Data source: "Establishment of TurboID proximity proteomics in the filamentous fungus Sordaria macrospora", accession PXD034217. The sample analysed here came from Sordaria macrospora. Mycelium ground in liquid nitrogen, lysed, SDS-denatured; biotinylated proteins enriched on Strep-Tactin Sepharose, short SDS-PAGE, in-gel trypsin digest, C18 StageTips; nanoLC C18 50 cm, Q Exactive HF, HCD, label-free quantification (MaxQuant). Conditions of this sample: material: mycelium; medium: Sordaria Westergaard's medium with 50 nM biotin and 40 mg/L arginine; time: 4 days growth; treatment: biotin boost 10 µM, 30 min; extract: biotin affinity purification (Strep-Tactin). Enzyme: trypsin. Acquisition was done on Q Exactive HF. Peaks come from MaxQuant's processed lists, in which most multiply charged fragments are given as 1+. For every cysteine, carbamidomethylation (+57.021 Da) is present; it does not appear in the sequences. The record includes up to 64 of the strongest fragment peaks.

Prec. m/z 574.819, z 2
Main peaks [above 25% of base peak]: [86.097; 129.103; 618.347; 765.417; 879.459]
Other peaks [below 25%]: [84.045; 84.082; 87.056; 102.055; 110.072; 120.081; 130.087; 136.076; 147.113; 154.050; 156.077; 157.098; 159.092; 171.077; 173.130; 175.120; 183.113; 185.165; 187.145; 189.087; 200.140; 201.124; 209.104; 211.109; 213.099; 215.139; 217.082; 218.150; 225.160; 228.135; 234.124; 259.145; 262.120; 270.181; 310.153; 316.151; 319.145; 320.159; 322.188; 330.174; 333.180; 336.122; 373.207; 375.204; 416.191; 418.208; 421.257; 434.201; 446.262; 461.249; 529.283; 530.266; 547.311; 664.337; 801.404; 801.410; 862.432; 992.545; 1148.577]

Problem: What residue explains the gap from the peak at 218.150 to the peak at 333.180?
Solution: The separation is 115.030, consistent with aspartate (D) at residue mass 115.027.

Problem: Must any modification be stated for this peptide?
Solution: No modification to report.

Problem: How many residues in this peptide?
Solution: Residue count: 11.

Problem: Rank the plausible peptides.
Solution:
* GVINFATIDAK: 0.99

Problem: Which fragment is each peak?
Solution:
86.10: immonium L/I
129.10: a2
879.46: y8
618.35: y6
765.42: y7
218.15: y2
228.14: int. IN
157.10: b2
547.31: y5
333.18: y3
120.08: immonium F
147.11: y1
992.55: y9
446.26: y4
84.08: immonium K-NH3
262.12: int. NF
862.43: y8-NH3
270.18: b3
200.14: y2-H2O
201.12: y2-NH3
130.09: y1-NH3
234.12: int. NF-CO
375.20: int. INF
187.15: int. TI-CO
87.06: immonium N
215.14: int. TI
320.16: int. FAT
316.15: y3-NH3

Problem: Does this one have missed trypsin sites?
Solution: There are none.

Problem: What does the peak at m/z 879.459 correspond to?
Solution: m/z 879.459, ion y8, the last 8 residues (NFATIDAK), charge 1+.

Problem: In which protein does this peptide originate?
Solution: Protein disulfide-isomerase (SMACR_00384, A0A8S8ZR77), residues 275 to 285.

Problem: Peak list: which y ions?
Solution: y1, y2, y3, y4, y5, y6, y7, y8 and y9.